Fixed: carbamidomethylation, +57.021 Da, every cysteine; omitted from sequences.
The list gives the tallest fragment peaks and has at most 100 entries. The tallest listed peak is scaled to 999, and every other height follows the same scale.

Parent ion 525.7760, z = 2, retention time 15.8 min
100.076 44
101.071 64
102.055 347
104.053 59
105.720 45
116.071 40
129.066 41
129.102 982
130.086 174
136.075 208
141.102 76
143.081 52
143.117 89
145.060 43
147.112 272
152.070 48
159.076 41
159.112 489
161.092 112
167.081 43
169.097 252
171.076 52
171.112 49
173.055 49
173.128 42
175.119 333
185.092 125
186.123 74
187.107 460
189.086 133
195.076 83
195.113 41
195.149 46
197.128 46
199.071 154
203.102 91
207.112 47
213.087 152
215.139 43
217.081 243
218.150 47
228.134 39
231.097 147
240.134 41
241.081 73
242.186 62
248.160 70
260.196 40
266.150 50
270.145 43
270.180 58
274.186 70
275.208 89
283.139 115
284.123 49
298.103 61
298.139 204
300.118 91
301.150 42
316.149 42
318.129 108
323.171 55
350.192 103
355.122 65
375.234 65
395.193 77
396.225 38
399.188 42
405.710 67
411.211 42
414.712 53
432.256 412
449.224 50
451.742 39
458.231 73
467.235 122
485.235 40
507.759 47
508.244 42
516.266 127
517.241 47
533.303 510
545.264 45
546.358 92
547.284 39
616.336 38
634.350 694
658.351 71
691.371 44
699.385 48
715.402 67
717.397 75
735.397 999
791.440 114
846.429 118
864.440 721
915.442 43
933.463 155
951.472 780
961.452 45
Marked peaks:
175.119 → y1 +R
274.186 → y2 +V
375.234 → y3 +T
432.256 → y4 +G
533.303 → y5 +T
634.350 → y6 +T
735.397 → y7 +T
864.440 → y8 +E
951.472 → y9 +S
187.107 → b2 +VS
316.149 → b3 +E
616.336 → y6-H2O
846.429 → y8-H2O
933.463 → y9-H2O
467.235 → y9-H2O++
169.097 → b2-H2O
298.139 → b3-H2O
399.188 → b4-H2O
159.112 → a2
159.076 → int(TG)
185.092 → int(TT-H2O)
189.086 → int(SE-CO)
199.071 → int(SE-H2O)
203.102 → int(TT)
213.087 → int(ET-H2O)
217.081 → int(SE)
231.097 → int(ET)
300.118 → int(SET-H2O)
318.129 → int(SET)
102.055 → imm. E
Peptide: VSETTTGTVR - 0.99
Elemental formula: C42H75N13O18; Calculated mass: 1049.5353 Da; Intensity explained: 60%; Residues the ladder does not order: none

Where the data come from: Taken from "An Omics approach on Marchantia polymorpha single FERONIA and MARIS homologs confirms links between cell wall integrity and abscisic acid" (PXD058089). Sample: Marchantia polymorpha. Recorded for this sample: run type: fraction series; material: thallus with rhizoids; pooled conditions: Tak-1, Tak-2, Mpfer-1, Mpmri-1; extract: strong cation exchange fractionation; fraction: SCX fraction 5. Proteins were subjected to digestion with trypsin. MS2 spectra: HCD, acquired on Q Exactive Plus.